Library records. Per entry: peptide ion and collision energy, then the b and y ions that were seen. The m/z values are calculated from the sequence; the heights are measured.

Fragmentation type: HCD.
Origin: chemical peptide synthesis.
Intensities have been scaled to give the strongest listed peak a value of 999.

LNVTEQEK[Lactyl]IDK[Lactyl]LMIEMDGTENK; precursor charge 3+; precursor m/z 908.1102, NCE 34
147.113:141 = y1
228.134:559 = b2
261.156:355 = y2
327.203:182 = b3
390.198:133 = y3
428.250:138 = b4
491.246:159 = y4
548.267:687 = y5
557.293:147 = b5
663.294:422 = y6
685.352:154 = b6
721.872:62 = b11 2+
794.335:706 = y7
798.368:33 = y13 2+
814.394:241 = b7
900.477:92 = b14 2+
923.378:999 = y8
1014.510:465 = b8
1036.462:910 = y9
1116.542:51 = b18 2+
1127.594:400 = b9
1167.502:751 = y10
1242.621:409 = b10
1280.586:280 = y11
1442.737:170 = b11
1480.702:38 = y12
1555.821:49 = b12
1595.729:110 = y13

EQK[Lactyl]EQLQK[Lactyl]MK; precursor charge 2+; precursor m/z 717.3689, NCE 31
147.113:469 = y1
258.108:45 = b2
278.153:267 = y2
458.225:208 = b3
478.269:779 = y3
587.267:148 = b4
588.818:202 = y8 2+
606.328:290 = y4
719.412:322 = y5
828.410:87 = b6
847.471:306 = y6
976.513:999 = y7
1176.629:449 = y8

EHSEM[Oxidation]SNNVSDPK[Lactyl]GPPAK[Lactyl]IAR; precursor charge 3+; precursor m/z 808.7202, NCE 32
175.119:295 = y1
246.156:137 = y2
412.753:271 = y7 2+
416.151:288 = b7 2+
473.172:234 = b8 2+
483.183:73 = b4
522.706:92 = b9 2+
589.848:829 = y10 2+
630.393:161 = y5
727.446:253 = y6
772.320:24 = b13 2+
797.433:407 = y14 2+
824.499:733 = y7
831.294:176 = b7
881.520:999 = y8
945.337:276 = b8
1044.405:43 = b9
1081.636:120 = y9
1178.689:524 = y10
1246.464:283 = b11
1380.748:51 = y12

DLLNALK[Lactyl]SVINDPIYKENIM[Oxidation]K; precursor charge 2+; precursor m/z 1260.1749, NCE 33
147.113:278 = y1
229.118:999 = b2
342.202:211 = b3
456.245:208 = b4
521.275:101 = y4
527.282:499 = b5
640.366:203 = b6
1032.556:175 = y17 2+
1146.119:188 = y19 2+
1879.983:443 = y15
1993.067:140 = y16

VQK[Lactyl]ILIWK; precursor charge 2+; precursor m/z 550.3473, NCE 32
147.113:872 = y1
228.134:717 = b2
271.171:4 = b4 2+
333.192:999 = y2
428.250:384 = b3
436.784:54 = y6 2+
446.276:340 = y3
500.813:179 = y7 2+
541.334:345 = b4
559.360:476 = y4
654.419:91 = b5
672.444:312 = y5
767.503:32 = b6
872.560:908 = y6
1000.619:111 = y7

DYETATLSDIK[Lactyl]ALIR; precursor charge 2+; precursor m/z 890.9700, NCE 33
175.119:147 = y1
279.098:331 = b2
288.203:96 = y2
401.287:79 = y3
408.140:154 = b3
472.324:171 = y4
509.188:91 = b4
580.225:42 = b5
672.440:193 = y5
681.273:36 = b6
785.524:342 = y6
794.357:9 = b7
881.389:5 = b8
900.551:269 = y7
987.583:999 = y8
1100.667:510 = y9
1201.715:773 = y10
1272.752:337 = y11
1373.800:275 = y12
1502.842:49 = y13

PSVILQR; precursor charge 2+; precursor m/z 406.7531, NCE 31
175.119:189 = y1
185.092:413 = b2
284.160:180 = b3
303.178:83 = y2
314.711:5 = y5 2+
397.245:43 = b4
416.262:272 = y3
510.329:6 = b5
529.346:516 = y4
628.414:605 = y5
638.387:3 = b6
715.446:999 = y6

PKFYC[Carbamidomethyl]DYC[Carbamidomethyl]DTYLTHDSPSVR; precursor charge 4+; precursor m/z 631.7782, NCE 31
175.119:999 = y1
226.155:114 = b2
268.647:45 = b4 2+
274.187:9 = y2
300.151:72 = y8 3+
399.199:469 = y7 2+
406.176:310 = b6 2+
449.723:51 = y8 2+
458.272:182 = y4
506.265:167 = y9 2+
536.287:95 = b4
545.304:380 = y5
571.923:62 = y14 3+
587.796:168 = y10 2+
638.320:208 = y11 2+
660.331:373 = y6
695.833:621 = y12 2+
696.317:92 = b5
775.849:202 = y13 2+
797.390:153 = y7
811.344:338 = b6
857.380:159 = y14 2+
898.438:621 = y8
914.894:60 = y15 2+
974.408:139 = b7
1011.522:65 = y9
1390.660:36 = y12

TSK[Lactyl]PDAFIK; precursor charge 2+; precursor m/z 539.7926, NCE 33
147.113:451 = y1
189.087:163 = b2
260.197:659 = y2
407.265:728 = y3
478.302:999 = y4
486.256:40 = b4
593.329:981 = y5
601.283:33 = b5
932.472:163 = b8

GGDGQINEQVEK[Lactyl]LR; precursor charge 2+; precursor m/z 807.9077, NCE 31
115.050:79 = b2
175.119:270 = y1
230.077:168 = b3
287.099:147 = b4
288.203:178 = y2
415.157:264 = b5
487.269:3 = y7 2+
488.319:190 = y3
528.241:131 = b6
544.291:1 = y8 2+
600.833:6 = y9 2+
617.362:321 = y4
642.284:12 = b7
664.862:8 = y10 2+
716.430:250 = y5
771.327:33 = b8
779.397:1 = y13 2+
844.489:334 = y6
899.385:1 = b9
973.531:283 = y7
998.454:15 = b10
1087.574:999 = y8
1127.496:7 = b11
1200.658:483 = y9
1327.612:1 = b12
1328.717:43 = y10
1385.738:8 = y11
1440.697:1 = b13
1500.765:2 = y12